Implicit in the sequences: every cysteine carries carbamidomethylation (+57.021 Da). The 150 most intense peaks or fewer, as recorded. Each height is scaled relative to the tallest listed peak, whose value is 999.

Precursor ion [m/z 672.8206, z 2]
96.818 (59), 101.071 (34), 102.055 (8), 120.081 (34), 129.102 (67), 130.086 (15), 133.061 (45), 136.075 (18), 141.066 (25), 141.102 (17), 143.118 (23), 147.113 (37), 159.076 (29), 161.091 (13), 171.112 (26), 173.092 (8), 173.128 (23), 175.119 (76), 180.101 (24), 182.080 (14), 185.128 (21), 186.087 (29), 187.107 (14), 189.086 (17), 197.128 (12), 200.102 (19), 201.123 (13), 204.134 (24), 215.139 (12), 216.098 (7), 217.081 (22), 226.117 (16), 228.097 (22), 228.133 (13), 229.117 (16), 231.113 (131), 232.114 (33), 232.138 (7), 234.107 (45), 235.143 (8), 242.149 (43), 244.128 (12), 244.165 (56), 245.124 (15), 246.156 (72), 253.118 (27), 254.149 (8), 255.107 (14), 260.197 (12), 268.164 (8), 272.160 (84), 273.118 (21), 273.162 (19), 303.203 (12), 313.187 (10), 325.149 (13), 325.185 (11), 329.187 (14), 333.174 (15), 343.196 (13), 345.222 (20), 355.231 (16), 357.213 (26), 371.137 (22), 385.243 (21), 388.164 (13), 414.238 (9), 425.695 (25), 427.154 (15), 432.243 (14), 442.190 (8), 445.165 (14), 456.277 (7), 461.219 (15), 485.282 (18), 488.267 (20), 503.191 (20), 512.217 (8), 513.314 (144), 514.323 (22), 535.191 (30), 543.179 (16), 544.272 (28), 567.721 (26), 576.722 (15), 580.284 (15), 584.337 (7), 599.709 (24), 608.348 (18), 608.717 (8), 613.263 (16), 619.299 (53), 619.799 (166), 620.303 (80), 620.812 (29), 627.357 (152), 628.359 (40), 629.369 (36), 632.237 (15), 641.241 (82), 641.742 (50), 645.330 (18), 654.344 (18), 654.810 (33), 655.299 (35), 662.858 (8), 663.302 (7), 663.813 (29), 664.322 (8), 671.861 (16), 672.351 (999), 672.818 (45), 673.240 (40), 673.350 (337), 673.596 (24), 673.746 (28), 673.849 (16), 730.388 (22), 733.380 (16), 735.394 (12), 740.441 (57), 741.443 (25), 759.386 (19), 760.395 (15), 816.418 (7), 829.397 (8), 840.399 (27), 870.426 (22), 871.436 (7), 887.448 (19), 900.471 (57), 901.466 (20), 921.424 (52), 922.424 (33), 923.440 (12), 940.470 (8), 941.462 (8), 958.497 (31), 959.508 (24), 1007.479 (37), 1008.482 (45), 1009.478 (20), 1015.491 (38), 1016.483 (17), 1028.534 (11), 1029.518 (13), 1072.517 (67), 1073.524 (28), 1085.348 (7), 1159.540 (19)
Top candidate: GGASGDCINPAVAR
Est. probability: 0.99
Alternative assignments: none
Precursor mass error: +1.1 ppm; Bond coverage: 10 of 13; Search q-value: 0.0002
Peak assignments: 627.357 y6, 513.314 y5, 175.119 y1, 246.156 y2, 1072.517 y10, 740.441 y7, 900.471 y8, 672.818 precursor++, 242.149 int AVA, 628.359 y6 iso1, 1015.491 y9, 186.087 b3, 663.813 precursor-H2O++, 1073.524 y10 iso1, 741.443 y7 iso1, 273.118 b4, 503.191 int DCIN, 345.222 y3, 1159.540 y11, 245.124 a4, 580.284 y11++, 427.154 b6-H2O, 445.165 b6, 255.107 b4-H2O, 388.164 int CIN, 325.185 int INP, 268.164 int PAV, 216.098 int GAS

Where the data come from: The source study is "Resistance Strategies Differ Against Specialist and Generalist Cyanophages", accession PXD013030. Sample conditions: organism: Synechococcus; treatment: cyanophage infection. Cleaved with trypsin. Spectra were recorded on Q Exactive using HCD fragmentation.